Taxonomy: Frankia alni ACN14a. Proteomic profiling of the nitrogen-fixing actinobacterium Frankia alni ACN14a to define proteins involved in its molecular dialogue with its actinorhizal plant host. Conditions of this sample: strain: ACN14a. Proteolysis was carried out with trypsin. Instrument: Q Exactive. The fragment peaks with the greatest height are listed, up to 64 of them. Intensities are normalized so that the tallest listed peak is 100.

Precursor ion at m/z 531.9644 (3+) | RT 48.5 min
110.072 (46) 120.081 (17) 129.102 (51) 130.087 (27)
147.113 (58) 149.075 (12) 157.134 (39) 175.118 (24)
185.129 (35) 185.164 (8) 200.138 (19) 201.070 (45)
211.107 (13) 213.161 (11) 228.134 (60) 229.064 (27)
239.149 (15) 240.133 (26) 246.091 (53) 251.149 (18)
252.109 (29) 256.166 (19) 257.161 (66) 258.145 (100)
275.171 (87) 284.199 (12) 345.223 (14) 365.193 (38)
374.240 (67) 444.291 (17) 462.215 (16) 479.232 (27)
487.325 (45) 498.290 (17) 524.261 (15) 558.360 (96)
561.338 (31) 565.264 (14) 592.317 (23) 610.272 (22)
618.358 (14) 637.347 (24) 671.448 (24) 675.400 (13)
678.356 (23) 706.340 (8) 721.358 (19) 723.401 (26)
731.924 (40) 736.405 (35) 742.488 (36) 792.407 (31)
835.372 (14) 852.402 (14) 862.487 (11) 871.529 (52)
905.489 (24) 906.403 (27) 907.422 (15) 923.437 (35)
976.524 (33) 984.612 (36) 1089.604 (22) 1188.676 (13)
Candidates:
1) MNLNHLEAIALVQK: firm
Modified residues: none
Mass error: +0.3 ppm
Share of listed intensity explained: 71%
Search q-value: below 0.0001
Protein: Triosephosphate isomerase (tpiA, Q0RH07)
Position in protein: 39-52
Protein's organism: Frankia alni
Observed mass: 1592.871 Da
Order taken from the database: none
Interpreted peaks:
imm. H 110.07
y1-H2O 129.10
y1-NH3 130.09
y1 147.11
internal-AI-CO 157.13
internal-AI 185.13
internal-LV-CO 185.16
internal-NL-CO 200.14
internal-LV 213.16
internal-NL 228.13
b2-NH3 229.06
b2 246.09
internal-HL 251.15
internal-NH 252.11
internal-AIA 256.17
y2-H2O 257.16
y2-NH3 258.15
y2 275.17
internal-ALV 284.20
internal-LNH 365.19
y3 374.24
y4 487.33
y5 558.36
y10^2 561.34
b5 610.27
y11^2 618.36
y6 671.45
b6-NH3 706.34
y13-NH3^2 723.40
y13^2 731.92
y7 742.49
b7-NH3 835.37
b7 852.40
y8 871.53
b8-NH3 906.40
b8 923.44
y9 984.61